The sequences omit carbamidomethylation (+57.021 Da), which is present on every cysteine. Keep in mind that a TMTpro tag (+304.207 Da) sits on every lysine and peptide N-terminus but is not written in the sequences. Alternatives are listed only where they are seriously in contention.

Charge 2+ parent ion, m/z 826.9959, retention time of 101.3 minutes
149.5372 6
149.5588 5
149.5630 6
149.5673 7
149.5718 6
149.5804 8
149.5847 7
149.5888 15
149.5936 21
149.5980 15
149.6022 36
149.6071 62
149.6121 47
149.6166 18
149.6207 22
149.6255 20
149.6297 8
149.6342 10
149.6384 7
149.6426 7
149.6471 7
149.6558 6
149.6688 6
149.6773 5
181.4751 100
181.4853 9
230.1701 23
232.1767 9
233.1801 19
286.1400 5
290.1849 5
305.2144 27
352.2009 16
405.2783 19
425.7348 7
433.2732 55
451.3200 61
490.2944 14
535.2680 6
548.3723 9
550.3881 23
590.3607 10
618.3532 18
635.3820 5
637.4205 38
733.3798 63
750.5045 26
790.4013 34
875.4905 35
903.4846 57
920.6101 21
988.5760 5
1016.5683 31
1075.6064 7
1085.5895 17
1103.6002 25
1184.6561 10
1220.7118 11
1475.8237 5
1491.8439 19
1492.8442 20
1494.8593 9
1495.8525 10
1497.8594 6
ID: QGQDGLLSVK
ID confidence: near certain
Modified residues: only the fixed ones | Calculated monoisotopic mass: 1651.9754 Da | Precursor error: +1.1 ppm | Bonds covered: 9 of 9 | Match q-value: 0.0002 | From protein: Endoplasmic reticulum resident protein 29 (Erp29, P57759) | Protein's organism: Mus musculus | Order not shown by the fragments: none
Marked peaks:
m/z 286.14: int DGL
m/z 305.21: cleaved tag
m/z 405.28: a1
m/z 433.27: b1
m/z 451.32: y1
m/z 490.29: b2
m/z 550.39: y2
m/z 590.36: a3
m/z 618.35: b3
m/z 637.42: y3
m/z 733.38: b4
m/z 750.50: y4
m/z 790.40: b5
m/z 875.49: a6
m/z 903.48: b6
m/z 920.61: y6
m/z 988.58: a7
m/z 1016.57: b7
m/z 1075.61: a8
m/z 1085.59: b8-H2O
m/z 1103.60: b8
m/z 1184.66: b9-H2O
m/z 1220.71: y9

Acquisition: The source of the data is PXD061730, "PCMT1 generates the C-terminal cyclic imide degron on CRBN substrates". Organisms in this study: Homo sapiens and Mus musculus. The sample: run type: fraction series; material: hippocampus; tmt channels: wild type and Crbn knockout mice (4 each); fraction: 10. Protein cleavage by trypsin. Fragmentation by HCD; spectra measured on Orbitrap Eclipse.